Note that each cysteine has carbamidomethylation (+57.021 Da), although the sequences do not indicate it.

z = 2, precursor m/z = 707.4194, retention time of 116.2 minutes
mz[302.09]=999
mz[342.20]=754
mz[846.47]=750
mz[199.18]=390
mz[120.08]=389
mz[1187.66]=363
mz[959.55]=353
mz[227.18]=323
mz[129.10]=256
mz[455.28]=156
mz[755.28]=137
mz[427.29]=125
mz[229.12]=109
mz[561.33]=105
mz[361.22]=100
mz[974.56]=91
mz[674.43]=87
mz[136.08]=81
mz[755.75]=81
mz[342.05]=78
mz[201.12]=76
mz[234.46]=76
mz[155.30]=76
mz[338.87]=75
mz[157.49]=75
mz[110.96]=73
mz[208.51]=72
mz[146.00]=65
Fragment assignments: 361.22 -> y(3); 561.33 -> y(5); 674.43 -> y(6); 846.47 -> y(8); 959.55 -> y(9); 1187.66 -> y(11); 227.18 -> b(2); 342.20 -> b(3); 455.28 -> b(4); 199.18 -> a(2); 201.12 -> int LS; 229.12 -> int LD
Ranking:
1) ILDLIGDLSLVSR (0.99)
Modified residues: none
Calculated mass: 1412.8239 Da
Error: +0.3 ppm
Share of listed intensity explained: 56%
Cleavages seen: 7 of 12
Observed mass: 1412.824 Da
Order not fixed by the main ion series: G6-D7, S9-L10, V11-R13

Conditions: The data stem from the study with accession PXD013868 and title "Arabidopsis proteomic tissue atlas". The sample analysed here came from Arabidopsis thaliana. The sample: strain: Columbia-0; genotype: wild type. Peptides were produced with trypsin as the protease. Instrument: Q Exactive HF, HCD.